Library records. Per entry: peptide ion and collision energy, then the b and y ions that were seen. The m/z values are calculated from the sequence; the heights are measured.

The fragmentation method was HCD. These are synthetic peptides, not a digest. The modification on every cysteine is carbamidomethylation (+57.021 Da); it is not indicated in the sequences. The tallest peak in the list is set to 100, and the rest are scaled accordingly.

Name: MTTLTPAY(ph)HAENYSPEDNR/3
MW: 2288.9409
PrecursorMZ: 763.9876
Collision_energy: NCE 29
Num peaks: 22
175.119 2 y1
233.095 12 b2
289.162 17 y2
315.646 2 y5^2+
334.143 5 b3
404.189 2 y3
447.227 2 b4
548.275 5 b5
630.284 19 y5
666.284 2 y11^2+
717.316 14 y6
787.799 5 y12^2+
871.844 100 y14^2+
880.380 5 y7
922.368 46 y15^2+
978.910 9 y16^2+
994.422 9 y8
1029.434 18 y17^2+
1079.958 6 y18^2+
1123.465 6 y9
1194.502 7 y10
1331.561 5 y11

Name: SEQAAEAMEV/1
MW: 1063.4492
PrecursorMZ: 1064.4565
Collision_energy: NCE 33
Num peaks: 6
217.082 46 b2
345.140 100 b3
416.178 76 b4
487.215 36 b5
616.257 34 b6
687.294 31 b7

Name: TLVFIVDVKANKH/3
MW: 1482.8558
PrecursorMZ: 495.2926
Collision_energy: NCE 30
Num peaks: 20
156.077 81 y1
215.139 100 b2
284.172 2 y2
299.177 3 y5^2+
314.207 11 b3
348.711 15 y6^2+
398.215 3 y3
406.225 5 y7^2+
455.759 29 y8^2+
461.276 2 b4
469.252 11 y4
512.301 48 y9^2+
585.835 84 y10^2+
597.347 15 y5
635.369 98 y11^2+
691.911 5 y12^2+
696.415 15 y6
811.442 26 y7
910.510 32 y8
1023.595 13 y9

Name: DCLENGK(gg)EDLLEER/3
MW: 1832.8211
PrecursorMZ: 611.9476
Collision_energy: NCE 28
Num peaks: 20
175.119 14 y1
273.648 4 y4^2+
276.065 92 b2
304.162 23 y2
389.149 19 b3
433.204 77 y3
518.192 12 b4
546.288 100 y4
573.293 14 y8^2+
601.804 22 y9^2+
658.826 23 y10^2+
659.372 42 y5
723.347 35 y11^2+
774.399 63 y6
779.889 68 y12^2+
903.442 58 y7
931.394 6 b7
1175.463 15 b9
1202.601 4 y9
1288.547 4 b10

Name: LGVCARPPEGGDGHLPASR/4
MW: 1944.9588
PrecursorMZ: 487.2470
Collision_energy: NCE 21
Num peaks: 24
171.113 11 b2
215.624 5 y4^2+
270.181 6 b3
272.166 3 y5^2+
329.179 2 b6^2+
369.206 11 y7^2+
430.241 48 y4
430.546 4 y13^3+
468.554 23 b14^3+
482.580 6 y14^3+
483.741 6 y10^2+
490.753 1 b9^2+
506.249 48 b15^3+
543.325 5 y5
559.602 96 y16^3+
592.625 34 y17^3+
605.288 5 b12^2+
611.632 100 y18^3+
633.798 2 b13^2+
645.315 4 y13^2+
657.350 2 b6
702.328 19 b14^2+
758.870 3 b15^2+
838.900 1 y16^2+

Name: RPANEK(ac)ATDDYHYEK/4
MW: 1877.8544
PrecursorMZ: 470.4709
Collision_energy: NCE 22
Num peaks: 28
147.113 2 y1
220.124 1 b4^2+
254.161 11 b2
284.646 2 b5^2+
325.198 6 b3
357.486 2 y8^3+
369.698 17 b6^2+
370.174 7 y5^2+
381.165 3 y9^3+
405.217 6 b7^2+
427.688 2 y6^2+
437.867 9 y10^3+
439.241 20 b4
480.888 7 b12^3+
485.201 8 y7^2+
518.895 2 y12^3+
535.725 46 y8^2+
542.574 2 y13^3+
568.284 21 b5
571.243 100 y9^2+
576.278 2 y4
656.296 16 y10^2+
720.818 2 y11^2+
738.389 5 b6
739.341 2 y5
854.368 3 y6
969.395 5 y7
1070.443 2 y8